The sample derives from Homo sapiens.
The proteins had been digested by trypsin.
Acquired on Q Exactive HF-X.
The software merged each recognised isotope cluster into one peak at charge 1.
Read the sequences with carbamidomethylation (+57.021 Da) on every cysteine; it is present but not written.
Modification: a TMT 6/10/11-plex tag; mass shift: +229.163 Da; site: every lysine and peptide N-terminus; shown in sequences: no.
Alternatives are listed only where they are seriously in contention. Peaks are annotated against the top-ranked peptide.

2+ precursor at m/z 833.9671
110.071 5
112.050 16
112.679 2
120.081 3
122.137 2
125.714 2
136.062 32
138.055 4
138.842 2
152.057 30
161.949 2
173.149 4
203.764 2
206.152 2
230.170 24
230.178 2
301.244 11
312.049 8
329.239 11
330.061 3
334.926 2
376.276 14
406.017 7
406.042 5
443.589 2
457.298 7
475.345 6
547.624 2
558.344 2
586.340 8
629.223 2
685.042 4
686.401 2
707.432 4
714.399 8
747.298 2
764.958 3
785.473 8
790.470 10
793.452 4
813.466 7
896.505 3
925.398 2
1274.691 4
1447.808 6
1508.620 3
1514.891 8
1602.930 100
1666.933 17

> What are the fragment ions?
intact tag: 230.170
p: 1666.933
y1: 376.276
b1: 329.239
a1: 301.244
y5-CH4SO: 790.470
b4: 714.399
b3: 586.340
a5: 785.473
b2: 457.298
b5: 813.466
y2: 475.345
y9-CH4SO: 1274.691
y4: 707.432
b6-CH4SO: 896.505
a4: 686.401
a3: 558.344

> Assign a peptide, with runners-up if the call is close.
VQEQVM[Oxidation]MTVK
How sure: high, 98%

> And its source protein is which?
Plakophilin-1 (PKP1, Q13835), residues 41 to 50.